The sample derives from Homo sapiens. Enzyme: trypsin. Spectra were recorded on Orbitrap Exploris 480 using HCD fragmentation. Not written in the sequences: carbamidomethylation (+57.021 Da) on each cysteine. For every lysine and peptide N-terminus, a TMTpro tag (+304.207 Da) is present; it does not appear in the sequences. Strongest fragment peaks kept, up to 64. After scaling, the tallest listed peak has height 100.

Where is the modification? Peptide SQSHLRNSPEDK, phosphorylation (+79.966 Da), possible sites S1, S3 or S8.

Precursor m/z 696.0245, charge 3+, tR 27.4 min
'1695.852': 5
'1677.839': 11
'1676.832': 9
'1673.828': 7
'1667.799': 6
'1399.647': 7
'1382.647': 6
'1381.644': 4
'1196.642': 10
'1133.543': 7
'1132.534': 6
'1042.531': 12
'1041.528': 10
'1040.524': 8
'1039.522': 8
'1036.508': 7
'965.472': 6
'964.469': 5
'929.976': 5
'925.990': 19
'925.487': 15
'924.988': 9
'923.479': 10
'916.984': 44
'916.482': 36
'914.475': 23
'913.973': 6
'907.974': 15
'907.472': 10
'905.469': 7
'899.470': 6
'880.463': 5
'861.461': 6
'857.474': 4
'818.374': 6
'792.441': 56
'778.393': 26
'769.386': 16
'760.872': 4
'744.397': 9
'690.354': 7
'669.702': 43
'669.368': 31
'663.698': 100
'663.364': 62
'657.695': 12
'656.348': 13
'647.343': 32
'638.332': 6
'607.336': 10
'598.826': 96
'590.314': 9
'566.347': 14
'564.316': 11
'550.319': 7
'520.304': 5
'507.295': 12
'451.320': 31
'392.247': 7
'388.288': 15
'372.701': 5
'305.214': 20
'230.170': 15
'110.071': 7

b6++ at 507.295, b7++ at 564.316 and b3 at 607.336 will fit S8 but will not fit S3. A modification at S8 accounts for b6++ at 507.295, b7++ at 564.316 and b3 at 607.336, whereas one at S1 does not. The peptide is SQSHLRNS[Phospho]PEDK, with the modification on S8.

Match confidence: secure
Peak annotations: 110.071: imm H | 305.214: intact tag | 372.701: b4++ | 392.247: b1 | 451.320: y1 | 507.295: b6++ | 520.304: b2 | 564.316: b7++ | 566.347: y2 | 590.314: b3-NH3 | 598.826: b8-H3PO4++ | 607.336: b3 | 663.364: precursor-H3PO4+++ | 663.698: precursor-H3PO4+++ iso1 | 690.354: precursor-NH3+++ | 744.397: b4 | 760.872: b10++ | 769.386: b11-H3PO4++ | 792.441: y4 | 818.374: b11++ | 857.474: b5 | 861.461: y5-H3PO4 | 1196.642: b8-H3PO4